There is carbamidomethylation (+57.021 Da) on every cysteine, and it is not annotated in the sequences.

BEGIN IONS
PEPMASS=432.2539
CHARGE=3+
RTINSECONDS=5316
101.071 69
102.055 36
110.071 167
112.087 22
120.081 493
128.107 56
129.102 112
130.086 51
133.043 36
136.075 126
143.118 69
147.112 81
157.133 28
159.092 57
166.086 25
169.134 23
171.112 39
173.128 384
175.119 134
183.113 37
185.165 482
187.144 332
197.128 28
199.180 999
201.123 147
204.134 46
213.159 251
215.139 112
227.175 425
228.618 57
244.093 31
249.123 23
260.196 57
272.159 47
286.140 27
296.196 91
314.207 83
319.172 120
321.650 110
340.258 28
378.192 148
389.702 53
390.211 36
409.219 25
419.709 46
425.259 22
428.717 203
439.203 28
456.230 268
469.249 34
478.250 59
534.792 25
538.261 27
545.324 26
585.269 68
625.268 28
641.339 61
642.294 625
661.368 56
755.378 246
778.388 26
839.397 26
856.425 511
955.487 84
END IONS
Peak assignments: 175.119 = y1 +R, 319.172 = y3 +GS, 456.230 = y4 +H, 228.618 = y4++, 585.269 = y5 +E, 642.294 = y6 +G, 321.650 = y6++, 755.378 = y7 +L, 378.192 = y7++, 856.425 = y8 +T, 428.717 = y8++, 955.487 = y9 +V, 478.250 = y9++, 534.792 = y10++ +L, 227.175 = b2 +LL, 340.258 = b3 +L, 439.203 = y4-NH3, 625.268 = y6-NH3, 839.397 = y8-NH3, 419.709 = y8-H2O++, 469.249 = y9-H2O++, 199.180 = a2, 143.118 = int. LG-CO, 171.112 = int. LG, 173.128 = int. VT-CO, 183.113 = int. VT-H2O, 185.165 = int. LV-CO, 187.144 = int. TL-CO, 197.128 = int. TL-H2O, 201.123 = int. VT, 213.159 = int. LV, 215.139 = int. TL, 272.159 = int. TLG, 296.196 = int. LVT-H2O, 314.207 = int. LVT, 102.055 = imm. E, 110.071 = imm. H, 112.087 = imm. R-NH3
ID: LLLVTLGEHGSR
Probability correct: 0.99
Other possibilities: none found
Share of listed intensity explained: 80%
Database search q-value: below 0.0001
Observed mass: 1293.740 Da

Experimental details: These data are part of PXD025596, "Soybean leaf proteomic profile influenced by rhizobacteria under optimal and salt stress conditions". The material is from Glycine max. Sample conditions: material: leaf; setting: growth chamber, vermiculite; time: 28 days after planting. Proteolysis: trypsin. Data were collected on Q Exactive HF.